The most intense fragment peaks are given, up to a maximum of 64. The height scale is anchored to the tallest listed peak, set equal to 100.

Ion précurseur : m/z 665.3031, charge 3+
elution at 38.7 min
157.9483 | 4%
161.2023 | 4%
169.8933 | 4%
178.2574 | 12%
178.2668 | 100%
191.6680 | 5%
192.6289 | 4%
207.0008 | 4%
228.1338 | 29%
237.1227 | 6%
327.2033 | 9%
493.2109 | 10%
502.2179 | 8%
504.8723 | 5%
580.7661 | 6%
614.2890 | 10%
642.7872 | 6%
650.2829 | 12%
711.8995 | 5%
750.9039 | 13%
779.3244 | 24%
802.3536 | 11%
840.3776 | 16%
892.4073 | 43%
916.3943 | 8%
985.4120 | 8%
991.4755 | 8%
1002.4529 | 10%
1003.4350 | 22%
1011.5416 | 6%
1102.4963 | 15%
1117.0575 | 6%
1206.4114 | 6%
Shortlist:
* NRDVEMGNSVIEENEMK | good, 90%
Modifications: none; Calculated monoisotopic mass: 1992.8881 Da; Precursor error: -0.3 ppm; Backbone bonds with an ion: 7 of 16; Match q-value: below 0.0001; Observed mass: 1992.887 Da; Order not fixed by the main ion series: N1-E5, M6-G7, E13-K17
Fragment assignments: 493.21 [b9-H2O(2+)], 502.22 [b9(2+)], 614.29 [b5], 650.28 [y5], 779.32 [y6], 802.35 [b7], 892.41 [y7], 916.39 [b8], 985.41 [b9-H2O], 991.48 [y8], 1003.44 [b9], 1102.50 [b10]

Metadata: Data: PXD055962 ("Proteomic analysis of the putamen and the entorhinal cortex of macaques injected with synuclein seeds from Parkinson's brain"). Sample conditions: organism: Papio (baboon). Peptides were produced with trypsin as the protease. The peptide ions were fragmented by HCD; the mass spectrometer was Orbitrap Fusion Lumos.